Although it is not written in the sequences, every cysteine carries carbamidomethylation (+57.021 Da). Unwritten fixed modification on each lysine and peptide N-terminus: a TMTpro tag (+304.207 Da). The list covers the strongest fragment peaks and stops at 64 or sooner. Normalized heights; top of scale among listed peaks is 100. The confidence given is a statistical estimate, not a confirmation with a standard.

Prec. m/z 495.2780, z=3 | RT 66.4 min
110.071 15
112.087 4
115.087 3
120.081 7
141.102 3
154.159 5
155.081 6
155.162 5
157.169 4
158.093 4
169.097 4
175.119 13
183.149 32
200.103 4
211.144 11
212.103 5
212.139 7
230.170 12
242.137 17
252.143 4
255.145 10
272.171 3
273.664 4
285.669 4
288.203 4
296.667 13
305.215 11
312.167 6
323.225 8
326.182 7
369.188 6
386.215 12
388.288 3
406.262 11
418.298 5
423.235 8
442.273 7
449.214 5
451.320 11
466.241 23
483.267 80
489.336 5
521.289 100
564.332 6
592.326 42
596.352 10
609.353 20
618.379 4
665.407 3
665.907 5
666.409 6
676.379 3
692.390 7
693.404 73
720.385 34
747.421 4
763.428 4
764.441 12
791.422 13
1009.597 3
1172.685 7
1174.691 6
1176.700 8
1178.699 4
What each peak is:
ion	m/z
y1	175.119
y2	272.171
y4	386.215
y5	483.267
y5^2+	242.137
y6	596.352
y7	693.404
y8	764.441
b1	406.262
b2	521.289
b3	592.326
b4	720.385
b5	791.422
y1-NH3	158.093
y2-NH3	255.145
y3-NH3	312.167
y4-NH3	369.188
y5-NH3	466.241
y7-NH3	676.379
y8-NH3	747.421
a3	564.332
a4	692.390
a5	763.428
internal AP-CO	141.102
internal PG	155.081
internal AP	169.097
internal PL-CO	183.149
internal AQ	200.103
internal PL	211.144
internal PGG	212.103
immonium R-NH3	112.087
whole tag	305.215
Interpretation: TDAQAPLPGGPR (99%)
PTMs: only the fixed ones
Chemical formula: C58[13C]7H107N17[15N]2O20
Share of listed intensity explained: 73%
Cleavages seen: 10 of 11
Residues the ladder does not order: none

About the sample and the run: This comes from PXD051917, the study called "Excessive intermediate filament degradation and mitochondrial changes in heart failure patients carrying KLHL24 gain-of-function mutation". Sample from Homo sapiens. Proteolytic enzyme: trypsin. For these measurements the instrument was Orbitrap Exploris 480 and fragmentation was done by HCD.